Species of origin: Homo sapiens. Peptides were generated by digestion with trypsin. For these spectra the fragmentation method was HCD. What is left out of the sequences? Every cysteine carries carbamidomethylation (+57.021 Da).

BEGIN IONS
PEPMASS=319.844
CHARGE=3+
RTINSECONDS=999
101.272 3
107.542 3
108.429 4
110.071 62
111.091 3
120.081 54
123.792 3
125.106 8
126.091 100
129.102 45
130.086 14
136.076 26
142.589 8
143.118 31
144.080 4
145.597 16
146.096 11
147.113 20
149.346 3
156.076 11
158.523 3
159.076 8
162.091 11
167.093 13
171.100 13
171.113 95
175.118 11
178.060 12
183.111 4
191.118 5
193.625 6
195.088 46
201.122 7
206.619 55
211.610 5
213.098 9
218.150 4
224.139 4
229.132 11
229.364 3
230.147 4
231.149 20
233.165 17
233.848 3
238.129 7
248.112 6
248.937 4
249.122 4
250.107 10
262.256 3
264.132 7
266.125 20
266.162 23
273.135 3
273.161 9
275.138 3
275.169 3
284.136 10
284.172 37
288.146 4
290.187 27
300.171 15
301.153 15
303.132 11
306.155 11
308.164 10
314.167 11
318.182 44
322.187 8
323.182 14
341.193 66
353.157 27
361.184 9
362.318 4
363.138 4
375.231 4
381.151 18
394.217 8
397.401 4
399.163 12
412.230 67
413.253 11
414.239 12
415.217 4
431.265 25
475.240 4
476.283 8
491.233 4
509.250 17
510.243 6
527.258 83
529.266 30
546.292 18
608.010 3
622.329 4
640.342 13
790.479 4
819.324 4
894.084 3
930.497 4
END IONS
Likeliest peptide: (ac)-KFLDAGHK
Match probability: 99%
Modified residues: acetylation on the N-terminus
Matched intensity: 65%
From protein: Protein disulfide-isomerase A3 (PDIA3, P30101)
Precursor neutral mass: 956.510 Da
Order not fixed by the main ion series: none
Peak labels:
imm. H	110.071
imm. F	120.081
y1-H2O	129.102
y1-NH3	130.086
y2 2+	142.589
a1	143.118
y1	147.113
internal GH-CO	167.093
y3 2+	171.100
b1	171.113
internal GH	195.088
y4 2+	206.619
y5 2+	264.132
internal AGH	266.125
y2-H2O	266.162
y2	284.172
a2	290.187
b2-H2O	300.171
b2-NH3	301.153
prec-NH3 3+	314.167
b2	318.182
y3-H2O	323.182
y3	341.193
internal DAGH	381.151
y4-H2O	394.217
y4	412.230
b3-H2O	413.253
b3-NH3	414.239
b3	431.265
y5-H2O	509.250
y5	527.258
b4-NH3	529.266
b4	546.292
y6-H2O	622.329
y6	640.342